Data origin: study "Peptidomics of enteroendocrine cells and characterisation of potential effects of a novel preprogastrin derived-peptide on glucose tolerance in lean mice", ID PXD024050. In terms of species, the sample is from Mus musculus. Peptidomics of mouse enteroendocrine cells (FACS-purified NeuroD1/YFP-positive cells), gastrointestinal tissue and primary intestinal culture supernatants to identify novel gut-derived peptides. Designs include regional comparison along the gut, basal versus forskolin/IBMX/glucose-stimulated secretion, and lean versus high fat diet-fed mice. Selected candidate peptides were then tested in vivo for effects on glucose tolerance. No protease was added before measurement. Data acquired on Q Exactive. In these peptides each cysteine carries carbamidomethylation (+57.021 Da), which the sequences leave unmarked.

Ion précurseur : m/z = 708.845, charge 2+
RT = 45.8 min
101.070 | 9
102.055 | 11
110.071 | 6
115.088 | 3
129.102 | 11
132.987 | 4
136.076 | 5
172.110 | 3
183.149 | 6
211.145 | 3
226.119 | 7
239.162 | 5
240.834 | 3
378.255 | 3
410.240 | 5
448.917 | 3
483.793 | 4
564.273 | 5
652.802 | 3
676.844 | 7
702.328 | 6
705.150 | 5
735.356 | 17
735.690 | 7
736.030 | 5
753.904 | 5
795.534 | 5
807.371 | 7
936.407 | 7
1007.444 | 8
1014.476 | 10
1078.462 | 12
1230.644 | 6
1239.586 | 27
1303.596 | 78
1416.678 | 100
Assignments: immonium Q = 101.070, immonium E = 102.055, a2+ = 183.149, b2+ = 211.145, b4+ = 410.240, y4+ = 564.273, p-CH4SO++ = 676.844, y6+ = 807.371, y7+ = 936.407, y8+ = 1007.444, y11+ = 1303.596, p+ = 1416.678
Top candidate: LPQAAEQDEM(ox)RL
Estimated probability: 99%
Alternatives: -
Chemical formula: C58H97N17O22S; Matched intensity: 60%; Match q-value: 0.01; Precursor neutral mass: 1415.675 Da; Order not fixed by the main ion series: Q3-A4, Q7-D8, E9-L12